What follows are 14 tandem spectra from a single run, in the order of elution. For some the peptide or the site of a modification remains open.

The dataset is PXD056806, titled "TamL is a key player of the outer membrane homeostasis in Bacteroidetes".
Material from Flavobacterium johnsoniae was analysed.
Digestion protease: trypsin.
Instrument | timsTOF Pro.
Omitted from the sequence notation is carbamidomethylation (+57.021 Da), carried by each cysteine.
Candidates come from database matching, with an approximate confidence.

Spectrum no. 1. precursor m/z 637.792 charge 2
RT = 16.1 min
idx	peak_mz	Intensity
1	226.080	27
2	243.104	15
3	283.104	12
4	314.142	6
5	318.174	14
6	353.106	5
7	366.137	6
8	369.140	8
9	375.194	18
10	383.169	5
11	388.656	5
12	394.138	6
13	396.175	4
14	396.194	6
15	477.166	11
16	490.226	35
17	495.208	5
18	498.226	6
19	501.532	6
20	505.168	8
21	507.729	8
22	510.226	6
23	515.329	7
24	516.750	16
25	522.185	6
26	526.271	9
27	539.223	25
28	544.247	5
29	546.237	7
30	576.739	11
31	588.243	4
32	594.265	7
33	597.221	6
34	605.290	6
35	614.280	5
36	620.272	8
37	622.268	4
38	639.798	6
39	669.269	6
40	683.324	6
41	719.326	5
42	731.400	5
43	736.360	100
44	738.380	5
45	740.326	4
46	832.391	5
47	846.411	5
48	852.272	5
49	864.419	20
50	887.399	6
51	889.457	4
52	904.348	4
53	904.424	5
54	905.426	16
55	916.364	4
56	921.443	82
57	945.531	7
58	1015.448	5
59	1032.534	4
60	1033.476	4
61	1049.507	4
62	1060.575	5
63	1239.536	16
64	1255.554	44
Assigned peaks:
m/z 318.174: y_3
m/z 375.194: y_4
m/z 490.226: y_5
m/z 736.360: y_7
m/z 864.419: y_8
m/z 921.443: y_9
m/z 516.750: y_10^2
m/z 243.104: b_3
m/z 539.223: b_6
m/z 719.326: y_7-NH3
m/z 846.411: y_8-H2O
m/z 904.424: y_9-NH3
m/z 1015.448: y_10-NH3
m/z 507.729: y_10-H2O^2
m/z 226.080: b_3-NH3
m/z 394.138: b_5-NH3
m/z 522.185: b_6-NH3
m/z 620.272: b_7-H2O
Top hit: NGAQ[Ammonia-loss]GQVFDGGNK - 55%; else N[Ammonia-loss]GAQGQVFDGGNK - 20%; else something unlisted - 25%
The peaks do not settle the modification site.

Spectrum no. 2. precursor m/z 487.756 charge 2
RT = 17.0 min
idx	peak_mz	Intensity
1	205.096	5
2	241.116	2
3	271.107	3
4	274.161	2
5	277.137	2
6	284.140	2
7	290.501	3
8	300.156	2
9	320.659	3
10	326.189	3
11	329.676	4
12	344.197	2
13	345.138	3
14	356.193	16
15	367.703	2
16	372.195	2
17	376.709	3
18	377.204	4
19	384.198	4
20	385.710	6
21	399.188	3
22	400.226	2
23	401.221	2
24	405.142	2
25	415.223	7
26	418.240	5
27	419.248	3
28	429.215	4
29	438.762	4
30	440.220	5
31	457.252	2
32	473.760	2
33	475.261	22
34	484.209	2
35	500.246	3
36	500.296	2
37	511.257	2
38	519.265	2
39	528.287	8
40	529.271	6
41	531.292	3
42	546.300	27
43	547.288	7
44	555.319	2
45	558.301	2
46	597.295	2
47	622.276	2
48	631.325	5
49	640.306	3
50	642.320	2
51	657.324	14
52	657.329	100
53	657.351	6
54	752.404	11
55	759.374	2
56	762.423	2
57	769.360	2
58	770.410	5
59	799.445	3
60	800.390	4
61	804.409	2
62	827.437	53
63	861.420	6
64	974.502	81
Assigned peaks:
m/z 418.240: y_3
m/z 475.261: y_4
m/z 546.300: y_5
m/z 657.329: y_6
m/z 770.410: y_7
m/z 385.710: y_7^2
m/z 827.437: y_8
m/z 205.096: b_2
m/z 429.215: b_4
m/z 500.246: b_5
m/z 800.390: b_8
m/z 400.226: y_3-H2O
m/z 457.252: y_4-H2O
m/z 528.287: y_5-H2O
m/z 529.271: y_5-NH3
m/z 640.306: y_6-NH3
m/z 320.659: y_6-NH3^2
m/z 752.404: y_7-H2O
m/z 376.709: y_7-H2O^2
m/z 974.502: parent
Top hit: FGIE[Dehydrated]AGKDR - 90%
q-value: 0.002
Organism: Flavobacterium johnsoniae

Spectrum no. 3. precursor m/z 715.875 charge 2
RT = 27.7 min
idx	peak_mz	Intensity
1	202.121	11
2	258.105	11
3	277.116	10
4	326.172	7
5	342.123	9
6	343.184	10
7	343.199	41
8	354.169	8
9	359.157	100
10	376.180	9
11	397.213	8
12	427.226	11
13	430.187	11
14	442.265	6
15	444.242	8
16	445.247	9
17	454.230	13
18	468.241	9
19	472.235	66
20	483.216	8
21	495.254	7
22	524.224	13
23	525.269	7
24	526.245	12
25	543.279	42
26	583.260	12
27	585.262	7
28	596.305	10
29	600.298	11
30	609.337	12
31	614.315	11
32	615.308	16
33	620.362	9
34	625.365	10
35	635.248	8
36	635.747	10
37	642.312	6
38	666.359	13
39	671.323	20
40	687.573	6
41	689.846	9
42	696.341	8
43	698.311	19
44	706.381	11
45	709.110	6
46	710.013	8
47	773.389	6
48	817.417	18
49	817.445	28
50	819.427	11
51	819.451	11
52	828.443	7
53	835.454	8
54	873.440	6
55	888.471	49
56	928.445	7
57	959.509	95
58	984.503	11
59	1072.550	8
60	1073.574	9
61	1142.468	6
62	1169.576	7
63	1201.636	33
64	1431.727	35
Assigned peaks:
m/z 817.445: y_8
m/z 888.471: y_9
m/z 959.509: y_10
m/z 1201.636: y_12
m/z 359.157: b_3
m/z 472.235: b_4
m/z 543.279: b_5
m/z 614.315: b_6
m/z 343.199: y_3-NH3
m/z 442.265: y_4-NH3
m/z 342.123: b_3-NH3
m/z 454.230: b_4-H2O
m/z 525.269: b_5-H2O
m/z 526.245: b_5-NH3
m/z 596.305: b_6-H2O
m/z 202.121: a_2
m/z 444.242: a_4
Top hit: TQEIAATSST[Dehydrated]VNVK - 10%; else TQEIAAT[Dehydrated]SSTVNVK - 10%; else TQEIAATSS[Dehydrated]TVNVK - 10%; else TQEIAATS[Dehydrated]STVNVK - 10%; else something unlisted - 60%
The peaks do not settle the modification site.

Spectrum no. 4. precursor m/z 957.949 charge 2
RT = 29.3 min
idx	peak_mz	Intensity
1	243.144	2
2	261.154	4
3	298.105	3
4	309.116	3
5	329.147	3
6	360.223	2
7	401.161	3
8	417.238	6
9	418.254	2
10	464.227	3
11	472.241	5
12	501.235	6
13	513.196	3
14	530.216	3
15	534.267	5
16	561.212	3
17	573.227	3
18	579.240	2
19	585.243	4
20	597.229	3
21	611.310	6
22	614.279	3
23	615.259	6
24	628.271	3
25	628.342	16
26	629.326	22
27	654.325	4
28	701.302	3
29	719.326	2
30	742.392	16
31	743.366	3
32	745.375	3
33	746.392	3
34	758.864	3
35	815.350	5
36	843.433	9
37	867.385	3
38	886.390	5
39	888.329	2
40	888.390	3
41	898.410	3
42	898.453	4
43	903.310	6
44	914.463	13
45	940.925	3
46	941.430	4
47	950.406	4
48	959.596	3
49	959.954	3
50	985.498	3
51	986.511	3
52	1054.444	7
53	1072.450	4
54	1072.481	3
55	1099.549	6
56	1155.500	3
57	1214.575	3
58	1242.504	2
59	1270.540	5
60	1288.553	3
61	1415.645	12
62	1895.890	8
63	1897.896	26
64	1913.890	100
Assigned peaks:
m/z 261.154: y_2
m/z 360.223: y_3
m/z 417.238: y_4
m/z 628.342: y_6
m/z 742.392: y_7
m/z 843.433: y_8
m/z 914.463: y_9
m/z 985.498: y_10
m/z 1099.549: y_11
m/z 1214.575: y_12
m/z 1415.645: y_14
m/z 401.161: b_4
m/z 614.279: b_6
m/z 701.302: b_7
m/z 1072.450: b_11
m/z 243.144: y_2-H2O
m/z 611.310: y_6-NH3
m/z 1054.444: b_11-H2O
m/z 1155.500: b_12-H2O
m/z 1270.540: b_13-NH3
Top hit: DGLDVNSN[Deamidated]NAATNPNGVNK - 85%; else DGLDVNSNN[Deamidated]AATNPNGVNK - 10%
The peaks do not settle the modification site.
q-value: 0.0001
Organism: Flavobacterium johnsoniae

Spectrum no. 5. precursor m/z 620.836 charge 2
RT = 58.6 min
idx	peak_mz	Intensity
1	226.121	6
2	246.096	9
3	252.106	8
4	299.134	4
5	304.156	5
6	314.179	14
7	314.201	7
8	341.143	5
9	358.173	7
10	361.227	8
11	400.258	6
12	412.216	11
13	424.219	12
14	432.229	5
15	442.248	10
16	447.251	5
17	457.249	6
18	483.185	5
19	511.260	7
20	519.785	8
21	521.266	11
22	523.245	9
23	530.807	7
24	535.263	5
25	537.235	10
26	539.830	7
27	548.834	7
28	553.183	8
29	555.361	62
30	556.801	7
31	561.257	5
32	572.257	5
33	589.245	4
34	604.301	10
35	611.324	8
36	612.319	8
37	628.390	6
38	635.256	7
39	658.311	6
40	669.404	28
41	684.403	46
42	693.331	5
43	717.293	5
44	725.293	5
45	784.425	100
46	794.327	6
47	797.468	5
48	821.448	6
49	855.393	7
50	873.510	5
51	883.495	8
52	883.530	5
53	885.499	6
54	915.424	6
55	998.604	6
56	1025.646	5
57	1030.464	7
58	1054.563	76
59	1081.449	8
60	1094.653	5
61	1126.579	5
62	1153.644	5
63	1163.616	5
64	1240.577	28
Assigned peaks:
m/z 555.361: y_5
m/z 669.404: y_6
m/z 784.425: y_7
m/z 883.495: y_8
m/z 442.248: y_8^2
m/z 1054.563: y_10
m/z 1153.644: y_11
m/z 358.173: b_4
m/z 457.249: b_5
m/z 572.257: b_6
m/z 226.121: b_3-H2O
m/z 341.143: b_4-NH3
m/z 612.319: parent-NH3^2
Top hit: SVGNVDNPGILR - 99%
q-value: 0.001

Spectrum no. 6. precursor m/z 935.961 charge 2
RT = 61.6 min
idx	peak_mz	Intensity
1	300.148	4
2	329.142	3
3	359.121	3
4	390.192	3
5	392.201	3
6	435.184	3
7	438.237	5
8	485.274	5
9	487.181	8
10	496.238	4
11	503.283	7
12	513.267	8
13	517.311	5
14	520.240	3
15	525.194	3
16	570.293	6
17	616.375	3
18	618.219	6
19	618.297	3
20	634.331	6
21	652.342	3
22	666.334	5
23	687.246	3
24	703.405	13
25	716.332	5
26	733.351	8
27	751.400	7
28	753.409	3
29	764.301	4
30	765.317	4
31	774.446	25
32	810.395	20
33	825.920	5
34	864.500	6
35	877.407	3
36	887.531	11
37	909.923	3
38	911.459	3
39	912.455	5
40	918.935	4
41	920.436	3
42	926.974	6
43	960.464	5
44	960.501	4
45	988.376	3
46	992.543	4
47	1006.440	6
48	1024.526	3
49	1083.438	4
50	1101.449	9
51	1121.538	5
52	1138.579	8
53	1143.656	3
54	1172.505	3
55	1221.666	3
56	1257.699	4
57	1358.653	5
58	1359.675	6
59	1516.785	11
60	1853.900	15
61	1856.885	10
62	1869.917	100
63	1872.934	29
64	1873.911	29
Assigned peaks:
m/z 390.192: y_3
m/z 503.283: y_4
m/z 666.334: y_5
m/z 810.395: y_7
m/z 911.459: y_8
m/z 1024.526: y_9
m/z 1138.579: y_10
m/z 1358.653: y_12
m/z 513.267: b_5
m/z 570.293: b_6
m/z 733.351: b_7
m/z 960.464: b_9
m/z 485.274: y_4-H2O
m/z 1121.538: y_10-NH3
m/z 496.238: b_5-NH3
m/z 716.332: b_7-NH3
m/z 926.974: parent-H2O^2
m/z 329.142: internal-N[Deamidated]NV
m/z 520.240: internal-YLNE
Top hit: LAN[Deamidated]NVGYNLTGSYLNEK - 80%; else LANN[Deamidated]VGYNLTGSYLNEK - 15%
The peaks do not settle the modification site.
Organism: Flavobacterium johnsoniae

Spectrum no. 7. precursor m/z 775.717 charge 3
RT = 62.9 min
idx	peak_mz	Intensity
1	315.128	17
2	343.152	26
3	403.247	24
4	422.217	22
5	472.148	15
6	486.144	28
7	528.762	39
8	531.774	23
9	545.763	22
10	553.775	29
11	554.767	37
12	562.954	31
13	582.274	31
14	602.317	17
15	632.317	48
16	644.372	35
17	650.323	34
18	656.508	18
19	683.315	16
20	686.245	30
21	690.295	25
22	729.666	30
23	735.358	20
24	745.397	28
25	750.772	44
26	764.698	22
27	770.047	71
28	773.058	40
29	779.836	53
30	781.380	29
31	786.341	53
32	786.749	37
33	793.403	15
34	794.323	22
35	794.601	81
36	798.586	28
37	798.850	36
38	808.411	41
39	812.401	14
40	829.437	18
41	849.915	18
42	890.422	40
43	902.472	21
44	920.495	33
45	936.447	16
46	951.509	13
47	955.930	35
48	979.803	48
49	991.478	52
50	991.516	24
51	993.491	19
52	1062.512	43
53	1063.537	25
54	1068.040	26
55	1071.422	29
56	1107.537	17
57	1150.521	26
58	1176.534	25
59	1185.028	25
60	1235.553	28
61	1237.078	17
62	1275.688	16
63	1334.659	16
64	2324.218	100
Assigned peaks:
m/z 644.372: y_5
m/z 991.478: y_8
m/z 1062.512: y_9
m/z 531.774: y_9^2
m/z 793.403: b_7
m/z 1107.537: b_11
m/z 632.317: b_13^2
m/z 1334.659: b_14
m/z 849.915: y_17-H2O^2
m/z 890.422: b_9-NH3
m/z 545.763: b_11-NH3^2
m/z 770.047: parent-NH3^3
m/z 315.128: internal-GGAQ[Deamidated]
Top hit: VMIHQPSGGAQ[Deamidated]GVATDMEINLR - 50%; else something unlisted - 50%

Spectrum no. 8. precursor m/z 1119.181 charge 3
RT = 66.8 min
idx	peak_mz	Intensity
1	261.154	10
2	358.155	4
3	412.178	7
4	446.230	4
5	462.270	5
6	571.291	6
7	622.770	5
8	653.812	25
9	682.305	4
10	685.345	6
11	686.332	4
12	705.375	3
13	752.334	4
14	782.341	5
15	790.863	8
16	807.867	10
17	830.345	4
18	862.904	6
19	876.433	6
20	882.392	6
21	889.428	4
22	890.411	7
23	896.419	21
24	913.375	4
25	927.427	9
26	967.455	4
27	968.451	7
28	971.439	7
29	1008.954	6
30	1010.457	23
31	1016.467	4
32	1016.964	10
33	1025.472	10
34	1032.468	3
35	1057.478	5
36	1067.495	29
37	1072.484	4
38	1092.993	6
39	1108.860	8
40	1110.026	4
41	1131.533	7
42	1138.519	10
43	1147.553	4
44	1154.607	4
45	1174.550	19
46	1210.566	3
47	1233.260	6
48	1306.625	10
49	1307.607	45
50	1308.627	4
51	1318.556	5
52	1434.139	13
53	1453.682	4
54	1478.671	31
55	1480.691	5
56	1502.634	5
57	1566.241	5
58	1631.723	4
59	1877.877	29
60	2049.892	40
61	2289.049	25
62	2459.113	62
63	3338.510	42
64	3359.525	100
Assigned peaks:
m/z 261.154: y_3
m/z 571.291: y_5
m/z 896.419: y_8
m/z 1067.495: y_10
m/z 1138.519: y_11
m/z 1306.625: y_13
m/z 653.812: y_13^2
m/z 1478.671: y_15
m/z 862.904: y_17^2
m/z 1010.457: b_8
m/z 752.334: b_12^2
m/z 1631.723: b_13
m/z 1877.877: b_15
m/z 2049.892: b_17
m/z 1025.472: b_17^2
m/z 2289.049: b_20
m/z 782.341: y_7-NH3
m/z 807.867: b_13-NH3^2
m/z 1016.467: b_17-H2O^2
m/z 1016.964: b_17-NH3^2
Top hit: LN[Deamidated]YVNQNYKDYSQFVGDPAAGNPNNFYGGK - 35%; else LNYVN[Deamidated]QNYKDYSQFVGDPAAGNPNNFYGGK - 15%; else LNYVNQN[Deamidated]YKDYSQFVGDPAAGNPNNFYGGK - 15%; else LNYVNQ[Deamidated]NYKDYSQFVGDPAAGNPNNFYGGK - 10%; else something unlisted - 25%
The peaks do not settle the modification site.

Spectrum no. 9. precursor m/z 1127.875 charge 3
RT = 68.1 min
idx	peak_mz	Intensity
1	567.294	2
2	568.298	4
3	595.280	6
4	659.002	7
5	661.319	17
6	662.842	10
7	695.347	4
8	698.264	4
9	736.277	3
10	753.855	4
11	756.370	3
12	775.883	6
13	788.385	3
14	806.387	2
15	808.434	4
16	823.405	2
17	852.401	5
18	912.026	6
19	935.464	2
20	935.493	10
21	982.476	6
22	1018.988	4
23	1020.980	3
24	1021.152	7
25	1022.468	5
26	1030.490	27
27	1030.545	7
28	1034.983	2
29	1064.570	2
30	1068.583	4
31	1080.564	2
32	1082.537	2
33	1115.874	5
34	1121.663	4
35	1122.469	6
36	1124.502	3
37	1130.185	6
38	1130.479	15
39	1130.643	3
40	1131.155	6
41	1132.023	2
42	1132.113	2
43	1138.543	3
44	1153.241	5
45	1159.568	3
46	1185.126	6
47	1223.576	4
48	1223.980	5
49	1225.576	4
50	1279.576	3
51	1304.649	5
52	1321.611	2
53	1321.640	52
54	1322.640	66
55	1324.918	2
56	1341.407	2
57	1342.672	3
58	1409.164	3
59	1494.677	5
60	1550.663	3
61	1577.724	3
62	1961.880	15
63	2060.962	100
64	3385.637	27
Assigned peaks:
m/z 567.294: y_5
m/z 695.347: y_6
m/z 808.434: y_7
m/z 1138.543: y_11
m/z 1225.576: y_12
m/z 1322.640: y_13
m/z 1020.980: y_19^2
m/z 595.280: b_6
m/z 935.493: b_9
m/z 788.385: b_15^2
m/z 852.401: b_16^2
m/z 1030.490: b_19^2
Top hit: TGALDHNLIAGYDYAQEQVPSGGSQ[Deamidated]LQATGYR - 50%; else TGALDHNLIAGYDYAQEQVPSGGSQLQATGYR selected as M+1 - 30%; else TGALDHNLIAGYDYAQEQ[Deamidated]VPSGGSQLQATGYR - 5%; else something unlisted - 15%

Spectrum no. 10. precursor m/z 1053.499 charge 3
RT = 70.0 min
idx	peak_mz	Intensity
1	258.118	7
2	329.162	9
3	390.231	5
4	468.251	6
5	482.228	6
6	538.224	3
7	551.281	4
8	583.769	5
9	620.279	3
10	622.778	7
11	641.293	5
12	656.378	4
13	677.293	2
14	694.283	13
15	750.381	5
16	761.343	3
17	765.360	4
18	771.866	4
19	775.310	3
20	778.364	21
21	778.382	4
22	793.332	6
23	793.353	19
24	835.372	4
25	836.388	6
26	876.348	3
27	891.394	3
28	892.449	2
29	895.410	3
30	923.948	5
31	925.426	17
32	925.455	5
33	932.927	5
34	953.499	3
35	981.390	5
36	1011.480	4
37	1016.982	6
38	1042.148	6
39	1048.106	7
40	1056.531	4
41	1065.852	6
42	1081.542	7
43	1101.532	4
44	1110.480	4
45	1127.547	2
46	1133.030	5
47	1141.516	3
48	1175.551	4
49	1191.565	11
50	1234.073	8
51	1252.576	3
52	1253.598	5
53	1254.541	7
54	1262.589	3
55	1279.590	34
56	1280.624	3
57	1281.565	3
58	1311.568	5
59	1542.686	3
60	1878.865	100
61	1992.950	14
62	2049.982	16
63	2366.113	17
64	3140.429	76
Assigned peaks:
m/z 390.231: y_4
m/z 620.279: y_6
m/z 778.364: y_8
m/z 925.426: y_9
m/z 1254.541: y_12
m/z 1311.568: y_13
m/z 1878.865: y_18
m/z 329.162: b_3
m/z 694.283: b_6
m/z 793.353: b_7
m/z 1279.590: b_12
m/z 761.343: y_8-NH3
m/z 1262.589: b_12-NH3
Top hit: WAADSYVTTNGLPIQQTGNSQFTGDDTAAK selected as M+1 - 80%; else something unlisted - 20%

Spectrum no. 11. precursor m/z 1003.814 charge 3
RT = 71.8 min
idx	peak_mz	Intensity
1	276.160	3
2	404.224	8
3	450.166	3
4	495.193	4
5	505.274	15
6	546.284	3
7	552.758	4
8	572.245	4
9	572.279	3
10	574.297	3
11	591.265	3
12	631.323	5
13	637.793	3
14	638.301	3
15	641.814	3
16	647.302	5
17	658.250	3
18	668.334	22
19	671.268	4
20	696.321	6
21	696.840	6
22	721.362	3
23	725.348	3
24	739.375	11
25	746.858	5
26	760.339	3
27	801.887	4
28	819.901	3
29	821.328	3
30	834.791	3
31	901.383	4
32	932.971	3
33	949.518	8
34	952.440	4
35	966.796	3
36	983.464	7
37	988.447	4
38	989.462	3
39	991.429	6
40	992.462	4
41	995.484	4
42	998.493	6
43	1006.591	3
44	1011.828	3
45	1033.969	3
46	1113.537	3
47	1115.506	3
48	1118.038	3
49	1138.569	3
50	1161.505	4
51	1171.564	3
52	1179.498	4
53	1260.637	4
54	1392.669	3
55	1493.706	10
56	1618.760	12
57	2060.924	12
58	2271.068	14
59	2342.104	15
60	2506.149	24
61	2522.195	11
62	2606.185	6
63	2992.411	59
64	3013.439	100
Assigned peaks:
m/z 404.224: y_3
m/z 505.274: y_4
m/z 668.334: y_5
m/z 739.375: y_6
m/z 949.518: y_8
m/z 1260.637: y_11
m/z 1618.760: y_14
m/z 495.193: b_5
m/z 658.250: b_6
m/z 821.328: b_7
m/z 991.429: b_9
m/z 1179.498: b_11
m/z 696.321: b_13^2
m/z 746.858: b_14^2
m/z 2060.924: b_19
m/z 2271.068: b_21
m/z 2342.104: b_22
m/z 1171.564: b_22^2
m/z 2606.185: b_24
m/z 721.362: y_6-H2O
m/z 1161.505: b_11-H2O
m/z 637.793: b_12-H2O^2
m/z 801.887: b_15-H2O^2
Top hit: DANGHYYGISTIVTQENT[Dehydrated]NPLAYTQTR - 35%; else something unlisted - 65%

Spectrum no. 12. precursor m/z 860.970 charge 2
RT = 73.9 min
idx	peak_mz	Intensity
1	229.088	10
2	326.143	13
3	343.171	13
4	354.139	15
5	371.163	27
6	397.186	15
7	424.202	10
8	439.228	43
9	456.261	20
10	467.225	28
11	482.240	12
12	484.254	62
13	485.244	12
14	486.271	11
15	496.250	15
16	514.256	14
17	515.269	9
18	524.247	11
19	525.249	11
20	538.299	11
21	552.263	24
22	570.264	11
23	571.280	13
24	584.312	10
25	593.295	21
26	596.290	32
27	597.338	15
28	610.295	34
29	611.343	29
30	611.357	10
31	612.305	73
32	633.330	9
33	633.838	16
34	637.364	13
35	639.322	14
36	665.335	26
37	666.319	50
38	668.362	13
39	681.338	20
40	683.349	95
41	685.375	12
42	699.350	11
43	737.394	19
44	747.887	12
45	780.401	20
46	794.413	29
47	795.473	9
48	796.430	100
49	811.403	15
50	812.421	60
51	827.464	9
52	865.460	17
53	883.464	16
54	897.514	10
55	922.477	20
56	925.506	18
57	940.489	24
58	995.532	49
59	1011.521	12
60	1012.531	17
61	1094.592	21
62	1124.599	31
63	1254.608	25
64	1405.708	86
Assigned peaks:
m/z 796.430: y_7
m/z 584.312: b_5
m/z 812.421: b_7
m/z 925.506: b_8
m/z 1012.531: b_9
m/z 794.413: b_7-H2O
m/z 897.514: a_8
Top hit: EIRQGLN[Deamidated]ISKTSAFR - 45%; else something unlisted - 55%

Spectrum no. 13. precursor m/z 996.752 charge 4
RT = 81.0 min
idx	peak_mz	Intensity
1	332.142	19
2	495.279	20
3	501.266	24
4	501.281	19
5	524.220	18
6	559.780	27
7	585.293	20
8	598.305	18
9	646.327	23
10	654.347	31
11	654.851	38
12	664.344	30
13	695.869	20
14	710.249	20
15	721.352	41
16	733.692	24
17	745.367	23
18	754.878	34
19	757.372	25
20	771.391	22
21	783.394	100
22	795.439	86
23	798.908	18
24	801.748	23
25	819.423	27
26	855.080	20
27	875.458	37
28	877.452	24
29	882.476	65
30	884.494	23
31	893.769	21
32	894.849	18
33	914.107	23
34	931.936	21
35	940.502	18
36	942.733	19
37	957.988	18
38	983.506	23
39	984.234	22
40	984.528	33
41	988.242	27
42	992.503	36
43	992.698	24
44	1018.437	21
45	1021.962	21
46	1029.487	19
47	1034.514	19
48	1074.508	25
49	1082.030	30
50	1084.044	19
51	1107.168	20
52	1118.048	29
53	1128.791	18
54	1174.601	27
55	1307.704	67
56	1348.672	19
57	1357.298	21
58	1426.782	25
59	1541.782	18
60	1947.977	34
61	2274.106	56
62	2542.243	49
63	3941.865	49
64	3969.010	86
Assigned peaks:
m/z 585.293: y_5
m/z 795.439: y_7
m/z 882.476: y_8
m/z 983.506: y_9
m/z 1307.704: y_12
m/z 654.347: y_12^2
m/z 754.878: y_14^2
m/z 783.394: y_15^2
m/z 875.458: y_17^2
m/z 721.352: b_7
m/z 664.344: b_13^2
m/z 1541.782: b_15
m/z 771.391: b_15^2
m/z 1118.048: b_21^2
m/z 1174.601: b_22^2
m/z 646.327: b_6-H2O
m/z 598.305: b_12-NH3^2
m/z 992.503: parent-NH3^4
m/z 654.851: y_12^2 iso1
Top hit: TTVTNFGLAHVAN[Deamidated]VDPFYNTALAGSNPNLTSPLSFGFK - 60%; else TTVTNFGLAHVANVDPFYNTALAGSNPNLTSPLSFGFK selected as M+1 - 15%; else TTVTNFGLAHVANVDPFYN[Deamidated]TALAGSNPNLTSPLSFGFK - 5%; else something unlisted - 20%

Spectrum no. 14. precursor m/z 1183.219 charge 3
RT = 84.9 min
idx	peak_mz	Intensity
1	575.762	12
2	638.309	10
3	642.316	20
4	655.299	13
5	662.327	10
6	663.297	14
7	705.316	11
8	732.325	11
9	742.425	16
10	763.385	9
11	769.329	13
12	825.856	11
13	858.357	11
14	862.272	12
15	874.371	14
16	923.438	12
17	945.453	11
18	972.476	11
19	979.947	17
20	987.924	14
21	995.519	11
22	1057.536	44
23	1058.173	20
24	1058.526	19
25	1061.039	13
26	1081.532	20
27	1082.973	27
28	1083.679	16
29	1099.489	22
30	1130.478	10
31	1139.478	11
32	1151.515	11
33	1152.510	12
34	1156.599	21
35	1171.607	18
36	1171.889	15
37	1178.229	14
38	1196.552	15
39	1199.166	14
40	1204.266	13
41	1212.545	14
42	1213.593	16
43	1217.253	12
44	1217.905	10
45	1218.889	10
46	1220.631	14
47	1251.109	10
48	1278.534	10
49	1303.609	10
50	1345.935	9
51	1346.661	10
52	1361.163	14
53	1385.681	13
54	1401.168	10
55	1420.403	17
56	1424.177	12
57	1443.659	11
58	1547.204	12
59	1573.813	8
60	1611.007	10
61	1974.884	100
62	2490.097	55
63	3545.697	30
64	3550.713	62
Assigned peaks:
m/z 662.327: y_7
m/z 575.762: y_12^2
m/z 825.856: y_17^2
m/z 1974.884: y_20
m/z 1139.478: y_23^2
m/z 2490.097: y_25
m/z 1424.177: y_28^2
m/z 1057.536: b_10
m/z 1156.599: b_11
m/z 874.371: y_18-NH3^2
m/z 1130.478: y_23-H2O^2
Top hit: AIGQSNEMLIVIDGMPINNGNNTNDGTTAQSSGGR selected as M+1 - 25%; else AIGQSNEMLIVIDGMPINNGNNTNDGTTAQSSGGR[Deamidated] - 10%; else something unlisted - 65%